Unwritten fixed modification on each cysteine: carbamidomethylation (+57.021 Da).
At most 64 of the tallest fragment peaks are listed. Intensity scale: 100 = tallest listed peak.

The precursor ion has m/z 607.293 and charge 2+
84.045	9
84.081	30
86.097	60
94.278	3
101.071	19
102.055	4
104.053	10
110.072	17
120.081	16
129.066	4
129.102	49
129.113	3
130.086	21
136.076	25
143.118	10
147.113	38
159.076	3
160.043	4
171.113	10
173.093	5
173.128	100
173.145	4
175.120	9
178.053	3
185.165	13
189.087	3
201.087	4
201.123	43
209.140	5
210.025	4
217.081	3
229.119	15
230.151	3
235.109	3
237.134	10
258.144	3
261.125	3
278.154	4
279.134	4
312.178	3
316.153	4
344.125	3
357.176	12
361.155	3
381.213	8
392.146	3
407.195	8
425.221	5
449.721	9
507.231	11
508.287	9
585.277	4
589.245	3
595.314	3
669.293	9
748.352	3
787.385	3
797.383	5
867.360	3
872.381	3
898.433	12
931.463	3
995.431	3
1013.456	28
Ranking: {"SIDTKEDFMK": 0.99}
Molecular formula: C52H84N12O19S | Calculated monoisotopic mass: 1212.5696 Da | Share of listed intensity explained: 68% | Backbone bonds with an ion: 7 of 9 | Order not shown by the fragments: S1-I2, E6-D7
Ions assigned:
84.045	9 imm. E-H2O
84.081	30 imm. K-NH3
86.097	60 imm. L/I
94.278	3 none
101.071	19 none
102.055	4 imm. E
104.053	10 imm. M
110.072	17 none
120.081	16 imm. F
129.066	4 none
129.102	49 y1-H2O
129.113	3 none
130.086	21 y1-NH3
136.076	25 none
143.118	10 none
147.113	38 y1
159.076	3 none
160.043	4 none
171.113	10 none
173.093	5 none
173.128	100 a2
173.145	4 none
175.120	9 none
178.053	3 none
185.165	13 none
189.087	3 internal DT-CO
201.087	4 none
201.123	43 b2
209.140	5 none
210.025	4 none
217.081	3 internal DT
229.119	15 internal ID
230.151	3 internal TK
235.109	3 none
237.134	10 none
258.144	3 internal KE
261.125	3 y2-NH3
278.154	4 y2
279.134	4 none
312.178	3 none
316.153	4 b3
344.125	3 none
357.176	12 none
361.155	3 none
381.213	8 none
392.146	3 internal EDF
407.195	8 none
425.221	5 y3
449.721	9 y7(2+)
507.231	11 y8(2+)
508.287	9 none
585.277	4 none
589.245	3 none
595.314	3 none
669.293	9 y5
748.352	3 none
787.385	3 none
797.383	5 y6
867.360	3 none
872.381	3 none
898.433	12 y7
931.463	3 none
995.431	3 none
1013.456	28 y8

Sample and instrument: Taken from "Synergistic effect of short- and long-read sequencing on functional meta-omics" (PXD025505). Recorded for this sample: organism: human gut metagenome; material: feces; clinical group: healthy; extract: protein fraction from sequential DNA/RNA/protein extraction, in-gel tryptic digest. Proteolysis was carried out with trypsin. Source instrument: Q Exactive HF.